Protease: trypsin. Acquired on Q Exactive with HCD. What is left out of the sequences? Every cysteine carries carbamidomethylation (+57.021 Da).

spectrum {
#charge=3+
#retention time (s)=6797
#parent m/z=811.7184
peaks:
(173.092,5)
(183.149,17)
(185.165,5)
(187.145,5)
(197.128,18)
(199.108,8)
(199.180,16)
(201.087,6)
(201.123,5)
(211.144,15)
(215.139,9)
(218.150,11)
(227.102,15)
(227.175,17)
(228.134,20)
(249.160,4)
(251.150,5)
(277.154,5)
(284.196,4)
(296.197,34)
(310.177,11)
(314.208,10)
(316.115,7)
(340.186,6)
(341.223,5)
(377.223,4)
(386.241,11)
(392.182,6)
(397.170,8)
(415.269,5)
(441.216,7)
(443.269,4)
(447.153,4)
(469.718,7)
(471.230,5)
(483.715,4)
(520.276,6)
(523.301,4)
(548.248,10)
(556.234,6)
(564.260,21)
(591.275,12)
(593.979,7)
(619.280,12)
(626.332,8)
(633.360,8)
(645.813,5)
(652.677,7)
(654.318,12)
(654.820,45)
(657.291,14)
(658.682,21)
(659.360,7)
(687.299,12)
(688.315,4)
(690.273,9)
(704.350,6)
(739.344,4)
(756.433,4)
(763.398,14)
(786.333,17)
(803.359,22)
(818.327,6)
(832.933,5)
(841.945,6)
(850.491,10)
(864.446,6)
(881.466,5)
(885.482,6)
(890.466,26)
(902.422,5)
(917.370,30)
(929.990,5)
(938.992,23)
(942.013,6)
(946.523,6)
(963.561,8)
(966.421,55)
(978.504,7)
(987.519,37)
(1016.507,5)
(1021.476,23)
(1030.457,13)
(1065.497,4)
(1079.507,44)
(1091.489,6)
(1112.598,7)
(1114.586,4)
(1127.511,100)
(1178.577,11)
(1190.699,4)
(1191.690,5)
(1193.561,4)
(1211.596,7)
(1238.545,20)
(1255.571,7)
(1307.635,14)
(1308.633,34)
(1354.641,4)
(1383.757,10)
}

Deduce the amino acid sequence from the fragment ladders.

For precursor m/z 811.7184 and charge 3+: neutral mass 2432.133 Da.

Stepping through the y ions from the C-terminus, beginning from water plus a proton (19.018):
y2 310.177: +291.159 = possibly K + Y (order not shown)
y3 441.216: +131.039 = M
y5 657.291: +216.075 = possibly D + T, or E + S (order not shown)
y6 786.333: +129.042 = E
y7 917.370: +131.037 = M
y8 1030.457: +113.087 = L/I
y9 1127.511: +97.054 = P
y10 1255.571: +128.060 = Q
y11 1354.641: +99.070 = V
Step from the final y ion to the whole peptide (MH+): 1078.50 = an unresolved gap

b ions, from the N-terminus, starting at a proton (1.007):
b2 201.087: +200.080 = possibly A + E (order not shown)
b3 316.115: +115.028 = D
b4 447.153: +131.038 = M
b6 690.273: +243.120 = possibly D + K, or G + W, or R + S (order not shown)
b7 803.359: +113.086 = L/I
b8 966.421: +163.062 = Y
b9 1079.507: +113.086 = L/I
b10 1178.577: +99.070 = V

The steps fix <200.080>DM<243.120>LYLVQPLME<216.075>M<291.159>, where a mass stands for residues that they leave open. Each L may be isoleucine.

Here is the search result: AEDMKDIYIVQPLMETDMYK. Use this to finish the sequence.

Gap 200.080 -> AE (200.080)
Gap 243.120 -> KD (243.122)
Gap 216.075 -> TD (216.075)
Gap 291.159 -> YK (291.158)
Total: 2432.131 Da calculated, 2432.133 Da from the precursor.

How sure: confident
Peak identities: 173.09 is a2 | 201.09 is b2 | 310.18 is y2 | 316.12 is b3 | 392.18 is internal DIY | 441.22 is y3 | 447.15 is b4 | 471.23 is internal PLME | 483.72 is b8^2+ | 520.28 is internal KDIY | 564.26 is y9^2+ | 619.28 is y10-18^2+ | 657.29 is y5 | 687.30 is internal PLMETD | 690.27 is b6 | 786.33 is y6 | 803.36 is b7 | 917.37 is y7 | 966.42 is b8 | 1030.46 is y8 | 1079.51 is b9 | 1127.51 is y9 | 1178.58 is b10 | 1238.55 is y10-17 | 1255.57 is y10 | 1354.64 is y11